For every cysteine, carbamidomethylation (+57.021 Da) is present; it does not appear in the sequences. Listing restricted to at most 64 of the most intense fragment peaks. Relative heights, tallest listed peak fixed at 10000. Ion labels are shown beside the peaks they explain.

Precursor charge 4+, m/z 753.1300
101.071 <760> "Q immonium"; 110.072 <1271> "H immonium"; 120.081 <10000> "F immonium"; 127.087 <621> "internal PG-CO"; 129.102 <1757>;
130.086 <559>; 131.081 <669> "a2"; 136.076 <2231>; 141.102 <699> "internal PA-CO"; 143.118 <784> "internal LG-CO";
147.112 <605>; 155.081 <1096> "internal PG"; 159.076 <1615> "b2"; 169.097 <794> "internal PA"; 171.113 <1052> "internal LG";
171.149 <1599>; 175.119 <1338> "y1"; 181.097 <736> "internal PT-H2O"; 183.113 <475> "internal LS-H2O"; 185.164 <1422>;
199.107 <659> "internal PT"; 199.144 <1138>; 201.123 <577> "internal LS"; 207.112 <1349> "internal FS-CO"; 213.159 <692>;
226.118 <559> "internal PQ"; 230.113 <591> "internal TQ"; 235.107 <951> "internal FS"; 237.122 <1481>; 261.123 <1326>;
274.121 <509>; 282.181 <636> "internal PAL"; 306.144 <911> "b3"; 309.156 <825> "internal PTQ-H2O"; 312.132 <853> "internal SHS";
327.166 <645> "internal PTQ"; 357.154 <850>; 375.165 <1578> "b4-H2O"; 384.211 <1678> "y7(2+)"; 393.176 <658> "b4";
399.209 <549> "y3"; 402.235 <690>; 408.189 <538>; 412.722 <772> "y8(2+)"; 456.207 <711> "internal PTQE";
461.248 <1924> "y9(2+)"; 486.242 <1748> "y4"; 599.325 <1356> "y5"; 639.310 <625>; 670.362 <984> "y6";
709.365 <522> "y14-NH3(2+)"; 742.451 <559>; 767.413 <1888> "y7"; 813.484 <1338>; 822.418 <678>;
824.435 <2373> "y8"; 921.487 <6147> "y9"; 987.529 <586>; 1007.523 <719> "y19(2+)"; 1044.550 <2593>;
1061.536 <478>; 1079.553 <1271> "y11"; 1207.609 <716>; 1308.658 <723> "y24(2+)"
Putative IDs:
1. TGFSFPTQEPRPQTQNLGTPGPALSHSR at M+1 (0.90)
Modified residues: none
Matched intensity: 71%
Protein's organism: Homo sapiens
Neutral mass: 3008.491 Da (M+1 peak)

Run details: The sample was sourced from Homo sapiens. Experimental condition: strain: HUVEC (primary human umbilical vein endothelial cells); material: endothelial cells; extract: cytoplasmic protein fraction; treatment: untreated control; method: Q Exactive, data-dependent acquisition, label-free. The proteins underwent trypsin digestion. The fragments were produced by HCD.